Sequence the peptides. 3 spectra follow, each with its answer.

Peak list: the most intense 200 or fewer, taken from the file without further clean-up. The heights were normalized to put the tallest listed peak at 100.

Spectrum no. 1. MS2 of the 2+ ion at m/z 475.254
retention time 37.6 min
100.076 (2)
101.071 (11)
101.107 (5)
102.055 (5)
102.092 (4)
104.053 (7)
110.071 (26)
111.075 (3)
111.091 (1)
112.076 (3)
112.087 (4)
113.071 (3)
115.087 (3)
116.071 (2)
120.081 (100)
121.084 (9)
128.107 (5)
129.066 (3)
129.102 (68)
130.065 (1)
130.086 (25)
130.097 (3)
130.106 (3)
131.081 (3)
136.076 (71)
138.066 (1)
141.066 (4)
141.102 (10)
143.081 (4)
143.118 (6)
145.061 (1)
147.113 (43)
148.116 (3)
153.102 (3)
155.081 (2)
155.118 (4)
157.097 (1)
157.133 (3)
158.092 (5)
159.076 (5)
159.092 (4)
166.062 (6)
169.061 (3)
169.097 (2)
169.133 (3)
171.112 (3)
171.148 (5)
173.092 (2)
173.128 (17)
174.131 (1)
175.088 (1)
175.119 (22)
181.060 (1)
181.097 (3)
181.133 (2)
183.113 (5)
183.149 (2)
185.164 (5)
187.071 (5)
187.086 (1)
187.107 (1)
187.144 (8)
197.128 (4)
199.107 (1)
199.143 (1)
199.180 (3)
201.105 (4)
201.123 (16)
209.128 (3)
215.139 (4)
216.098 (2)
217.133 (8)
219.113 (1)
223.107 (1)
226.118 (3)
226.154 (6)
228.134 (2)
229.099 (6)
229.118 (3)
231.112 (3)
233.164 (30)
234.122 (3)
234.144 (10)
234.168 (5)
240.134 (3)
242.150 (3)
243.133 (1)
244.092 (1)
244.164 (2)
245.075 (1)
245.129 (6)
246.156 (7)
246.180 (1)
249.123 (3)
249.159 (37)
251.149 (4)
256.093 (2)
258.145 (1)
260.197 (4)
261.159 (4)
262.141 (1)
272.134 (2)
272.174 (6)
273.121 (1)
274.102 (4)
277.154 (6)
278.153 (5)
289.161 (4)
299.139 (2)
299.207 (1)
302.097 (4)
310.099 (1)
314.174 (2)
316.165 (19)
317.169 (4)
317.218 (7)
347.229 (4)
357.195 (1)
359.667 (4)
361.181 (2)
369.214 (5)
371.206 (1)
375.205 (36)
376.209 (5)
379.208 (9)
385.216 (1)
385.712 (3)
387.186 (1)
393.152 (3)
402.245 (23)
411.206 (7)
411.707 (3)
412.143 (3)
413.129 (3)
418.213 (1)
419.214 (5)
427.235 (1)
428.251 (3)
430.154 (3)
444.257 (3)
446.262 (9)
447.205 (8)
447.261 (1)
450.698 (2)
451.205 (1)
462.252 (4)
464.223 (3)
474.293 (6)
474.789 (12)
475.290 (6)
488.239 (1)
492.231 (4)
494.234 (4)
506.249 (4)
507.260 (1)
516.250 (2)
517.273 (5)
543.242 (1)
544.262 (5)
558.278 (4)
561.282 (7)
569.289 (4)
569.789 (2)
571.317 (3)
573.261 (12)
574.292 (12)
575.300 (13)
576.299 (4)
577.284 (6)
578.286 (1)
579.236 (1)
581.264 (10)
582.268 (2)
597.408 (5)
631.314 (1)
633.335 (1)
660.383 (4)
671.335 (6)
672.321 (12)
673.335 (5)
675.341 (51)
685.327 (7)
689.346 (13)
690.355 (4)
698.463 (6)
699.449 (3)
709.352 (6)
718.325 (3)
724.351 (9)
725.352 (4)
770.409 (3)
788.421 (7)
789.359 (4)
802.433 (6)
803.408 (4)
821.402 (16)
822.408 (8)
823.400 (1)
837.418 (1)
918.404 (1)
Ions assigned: 147.113 [y1] | 278.153 [y2] | 375.205 [y3] | 506.249 [y4] | 577.284 [y5] | 724.351 [y6] | 821.402 [y7] | 411.206 [y7^2] | 226.154 [b2] | 444.257 [b4] | 575.300 [b5] | 129.102 [y1-H2O] | 130.086 [y1-NH3] | 357.195 [y3-H2O] | 488.239 [y4-H2O] | 209.128 [b2-NH3] | 427.235 [b4-NH3] | 558.278 [b5-NH3] | 101.107 [a1] | 316.165 [internal PFA] | 447.205 [internal PFAM] | 544.262 [internal PFAMP] | 104.053 [immonium M] | 120.081 [immonium F] | 121.084 [immonium F isotope] | 148.116 [y1 isotope] | 317.169 [internal PFA isotope] | 376.209 [y3 isotope] | 411.707 [y7^2 isotope] | 576.299 [b5 isotope] | 578.286 [y5 isotope] | 725.352 [y6 isotope] | 822.408 [y7 isotope]
Rank 1: KPFAMPMK [near certain, 99%]
Observed mass: 948.493 Da

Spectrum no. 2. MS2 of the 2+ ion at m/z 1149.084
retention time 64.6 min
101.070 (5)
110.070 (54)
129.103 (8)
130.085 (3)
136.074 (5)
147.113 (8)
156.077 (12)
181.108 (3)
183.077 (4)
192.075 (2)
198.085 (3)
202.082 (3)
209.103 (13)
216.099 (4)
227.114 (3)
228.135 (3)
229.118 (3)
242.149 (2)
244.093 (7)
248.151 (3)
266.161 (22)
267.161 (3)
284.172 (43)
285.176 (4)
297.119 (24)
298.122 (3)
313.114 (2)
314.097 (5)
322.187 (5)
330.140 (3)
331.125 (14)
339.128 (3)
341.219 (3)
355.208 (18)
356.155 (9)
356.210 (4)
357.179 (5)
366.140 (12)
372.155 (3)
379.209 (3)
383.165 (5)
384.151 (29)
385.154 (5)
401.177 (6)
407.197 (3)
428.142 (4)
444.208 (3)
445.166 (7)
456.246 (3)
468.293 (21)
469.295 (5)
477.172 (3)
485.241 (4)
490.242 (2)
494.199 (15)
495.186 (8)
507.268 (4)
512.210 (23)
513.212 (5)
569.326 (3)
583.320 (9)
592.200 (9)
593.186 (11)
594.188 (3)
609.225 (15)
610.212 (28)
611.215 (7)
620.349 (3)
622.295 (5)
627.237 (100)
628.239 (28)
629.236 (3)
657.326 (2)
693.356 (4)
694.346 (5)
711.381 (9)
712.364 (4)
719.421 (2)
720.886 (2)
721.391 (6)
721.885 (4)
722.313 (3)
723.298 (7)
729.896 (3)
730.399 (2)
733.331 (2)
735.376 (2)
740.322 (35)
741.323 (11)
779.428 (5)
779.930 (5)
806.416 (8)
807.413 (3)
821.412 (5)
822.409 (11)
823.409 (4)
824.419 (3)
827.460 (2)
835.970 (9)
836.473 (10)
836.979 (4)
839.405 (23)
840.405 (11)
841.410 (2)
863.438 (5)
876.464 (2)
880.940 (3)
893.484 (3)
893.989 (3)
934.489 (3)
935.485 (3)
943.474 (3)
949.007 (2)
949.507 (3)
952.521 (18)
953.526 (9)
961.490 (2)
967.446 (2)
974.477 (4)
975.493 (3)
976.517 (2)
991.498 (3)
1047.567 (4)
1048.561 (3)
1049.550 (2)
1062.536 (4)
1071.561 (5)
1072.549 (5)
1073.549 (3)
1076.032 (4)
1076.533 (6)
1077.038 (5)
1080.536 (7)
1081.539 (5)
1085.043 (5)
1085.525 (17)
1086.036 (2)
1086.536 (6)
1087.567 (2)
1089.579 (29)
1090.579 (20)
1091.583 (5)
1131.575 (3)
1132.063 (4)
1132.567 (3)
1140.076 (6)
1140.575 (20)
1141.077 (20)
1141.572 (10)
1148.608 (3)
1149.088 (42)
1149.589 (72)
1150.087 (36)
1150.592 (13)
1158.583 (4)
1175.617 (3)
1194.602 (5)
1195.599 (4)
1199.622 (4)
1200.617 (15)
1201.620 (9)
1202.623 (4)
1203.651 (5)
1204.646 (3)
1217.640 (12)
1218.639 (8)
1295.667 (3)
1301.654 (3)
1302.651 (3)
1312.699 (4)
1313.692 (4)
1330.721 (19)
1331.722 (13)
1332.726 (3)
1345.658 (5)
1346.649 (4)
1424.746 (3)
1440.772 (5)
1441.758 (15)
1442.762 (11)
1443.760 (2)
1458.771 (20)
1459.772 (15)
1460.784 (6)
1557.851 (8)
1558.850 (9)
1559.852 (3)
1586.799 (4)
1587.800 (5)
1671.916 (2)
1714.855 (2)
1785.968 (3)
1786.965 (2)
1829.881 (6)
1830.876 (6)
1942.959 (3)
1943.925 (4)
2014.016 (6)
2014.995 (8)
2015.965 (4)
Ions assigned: 147.113 [y1] | 284.172 [y2] | 355.208 [y3] | 468.293 [y4] | 583.320 [y5] | 711.381 [y6] | 952.521 [y8] | 1089.579 [y9] | 1217.640 [y10] | 1330.721 [y11] | 1458.771 [y12] | 729.896 [y12^2] | 1557.851 [y13] | 779.428 [y13^2] | 835.970 [y14^2] | 1785.968 [y15] | 893.484 [y15^2] | 183.077 [b2] | 297.119 [b3] | 384.151 [b4] | 512.210 [b5] | 627.237 [b6] | 740.322 [b7] | 967.446 [b9] | 1080.536 [b10] | 1345.658 [b12] | 1586.799 [b14] | 1714.855 [b15] | 1829.881 [b16] | 1942.959 [b17] | 2014.016 [b18] | 1076.032 [b19^2] | 129.103 [y1-H2O] | 130.085 [y1-NH3] | 266.161 [y2-H2O] | 694.346 [y6-NH3] | 822.409 [y7-NH3] | 1071.561 [y9-H2O] | 1072.549 [y9-NH3] | 1199.622 [y10-H2O] | 1200.617 [y10-NH3] | 1313.692 [y11-NH3] | 1440.772 [y12-H2O] | 1441.758 [y12-NH3] | 720.886 [y12-H2O^2] | 827.460 [y14-NH3^2] | 949.007 [y16-NH3^2] | 366.140 [b4-H2O] | 494.199 [b5-H2O] | 495.186 [b5-NH3] | 609.225 [b6-H2O] | 610.212 [b6-NH3] | 722.313 [b7-H2O] | 723.298 [b7-NH3] | 356.155 [a4] | 1140.076 [precursor-H2O^2] | 1140.575 [precursor-NH3^2] | 1149.088 [precursor^2] | 181.108 [internal AH-CO] | 202.082 [internal NS] | 209.103 [internal AH] | 216.099 [internal SQ] | 228.135 [internal VQ] | 229.118 [internal DL] | 242.149 [internal QL] | 244.093 [internal QD] | 313.114 [internal SQD-H2O] | 322.187 [internal LAH] | 330.140 [internal NSQ] | 331.125 [internal SQD] | 341.219 [internal LVQ] | 357.179 [internal QDL] | 379.209 [internal LQH] | 401.177 [internal ANSQ] | 444.208 [internal SQDL] | 445.166 [internal NSQD] | 456.246 [internal QDLV] | 507.268 [internal QLQH] | 101.070 [immonium Q] | 110.070 [immonium H] | 285.176 [y2 isotope] | 298.122 [b3 isotope] | 356.210 [y3 isotope] | 385.154 [b4 isotope] | 469.295 [y4 isotope] | 513.212 [b5 isotope] | 611.215 [b6-NH3 isotope] | 628.239 [b6 isotope] | 730.399 [y12^2 isotope] | 741.323 [b7 isotope] | 779.930 [y13^2 isotope] | 823.409 [y7-NH3 isotope] | 824.419 [y7-NH3 2nd isotope] | 836.473 [y14^2 isotope] | 836.979 [y14^2 2nd isotope] | 893.989 [y15^2 isotope] | 949.507 [y16-NH3^2 isotope] | 953.526 [y8 isotope] | 1073.549 [y9-NH3 isotope] | 1076.533 [b19^2 isotope] | 1077.038 [b19^2 2nd isotope] | 1081.539 [b10 isotope] | 1090.579 [y9 isotope] | 1091.583 [y9 2nd isotope] | 1141.077 [precursor-NH3^2 isotope] | 1141.572 [precursor-NH3^2 2nd isotope] | 1149.589 [precursor^2 isotope] | 1150.087 [precursor^2 2nd isotope] | 1150.592 [precursor^2 3rd isotope] | 1201.620 [y10-NH3 isotope] | 1202.623 [y10-NH3 2nd isotope] | 1218.639 [y10 isotope] | 1331.722 [y11 isotope] | 1332.726 [y11 2nd isotope] | 1442.762 [y12-NH3 isotope] | 1443.760 [y12-NH3 2nd isotope] | 1459.772 [y12 isotope] | 1460.784 [y12 2nd isotope] | 1558.850 [y13 isotope] | 1559.852 [y13 2nd isotope] | 1587.800 [b14 isotope] | 1786.965 [y15 isotope] | 1830.876 [b16 isotope]
Rank 1: (-17.03)-QANSQDLVQLQHLQQDLAHK [near certain, 99%]
Observed mass: 2296.153 Da

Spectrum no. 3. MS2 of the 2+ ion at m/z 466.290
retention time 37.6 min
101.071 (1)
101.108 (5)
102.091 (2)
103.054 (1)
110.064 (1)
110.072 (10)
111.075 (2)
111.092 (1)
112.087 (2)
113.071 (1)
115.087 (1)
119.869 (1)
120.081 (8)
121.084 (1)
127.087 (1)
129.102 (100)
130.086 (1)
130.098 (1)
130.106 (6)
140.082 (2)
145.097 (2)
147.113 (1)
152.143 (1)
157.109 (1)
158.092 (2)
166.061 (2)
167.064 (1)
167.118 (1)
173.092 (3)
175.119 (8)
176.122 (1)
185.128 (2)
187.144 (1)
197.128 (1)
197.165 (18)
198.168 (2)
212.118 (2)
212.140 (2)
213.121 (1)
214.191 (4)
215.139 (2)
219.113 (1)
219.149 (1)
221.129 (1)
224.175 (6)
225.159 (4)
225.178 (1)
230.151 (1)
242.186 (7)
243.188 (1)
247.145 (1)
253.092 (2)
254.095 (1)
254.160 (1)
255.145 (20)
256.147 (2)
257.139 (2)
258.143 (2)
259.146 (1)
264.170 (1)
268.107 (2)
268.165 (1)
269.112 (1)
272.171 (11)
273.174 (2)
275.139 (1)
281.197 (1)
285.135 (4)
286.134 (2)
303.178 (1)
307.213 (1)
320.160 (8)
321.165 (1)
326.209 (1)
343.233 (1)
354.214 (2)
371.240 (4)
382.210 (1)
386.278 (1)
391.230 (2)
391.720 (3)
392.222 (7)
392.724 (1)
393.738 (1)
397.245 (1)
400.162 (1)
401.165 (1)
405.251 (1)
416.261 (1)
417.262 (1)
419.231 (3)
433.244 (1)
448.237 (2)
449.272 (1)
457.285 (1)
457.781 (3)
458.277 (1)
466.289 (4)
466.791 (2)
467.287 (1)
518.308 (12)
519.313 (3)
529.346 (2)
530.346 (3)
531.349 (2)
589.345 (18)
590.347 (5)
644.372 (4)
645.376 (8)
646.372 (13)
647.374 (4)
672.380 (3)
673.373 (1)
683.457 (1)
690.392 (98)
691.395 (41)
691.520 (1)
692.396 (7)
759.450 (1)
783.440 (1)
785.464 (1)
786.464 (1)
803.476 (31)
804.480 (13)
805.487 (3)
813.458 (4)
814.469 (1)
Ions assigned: 175.119 [y1] | 272.171 [y2] | 371.240 [y3] | 518.308 [y4] | 589.345 [y5] | 690.392 [y6] | 803.476 [y7] | 242.186 [b2] | 343.233 [b3] | 157.109 [y1-H2O] | 158.092 [y1-NH3] | 254.160 [y2-H2O] | 255.145 [y2-NH3] | 354.214 [y3-NH3] | 672.380 [y6-H2O] | 785.464 [y7-H2O] | 224.175 [b2-H2O] | 225.159 [b2-NH3] | 326.209 [b3-NH3] | 397.245 [b4-NH3] | 101.108 [a1] | 214.191 [a2] | 457.285 [precursor-H2O^2] | 466.289 [precursor^2] | 145.097 [internal TA-CO] | 173.092 [internal TA] | 187.144 [internal IT-CO] | 197.128 [internal VP] | 215.139 [internal IT] | 219.113 [internal AF] | 219.149 [internal FV-CO] | 247.145 [internal FV] | 320.160 [internal TAF] | 419.231 [internal TAFV] | 433.244 [internal ITAF] | 112.087 [immonium R-NH3] | 120.081 [immonium F] | 121.084 [immonium F isotope] | 176.122 [y1 isotope] | 225.178 [b2-H2O isotope] | 243.188 [b2 isotope] | 256.147 [y2-NH3 isotope] | 273.174 [y2 isotope] | 321.165 [internal TAF isotope] | 466.791 [precursor^2 isotope] | 519.313 [y4 isotope] | 590.347 [y5 isotope] | 691.395 [y6 isotope] | 692.396 [y6 2nd isotope] | 786.464 [y7-H2O isotope] | 804.480 [y7 isotope] | 805.487 [y7 2nd isotope]
Rank 1: KITAFVPR [near certain, 99%]
Observed mass: 930.565 Da

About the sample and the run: The sample was prepared from Drosophila melanogaster. The proteins had been digested by trypsin. Data were collected with HCD fragmentation on Q Exactive.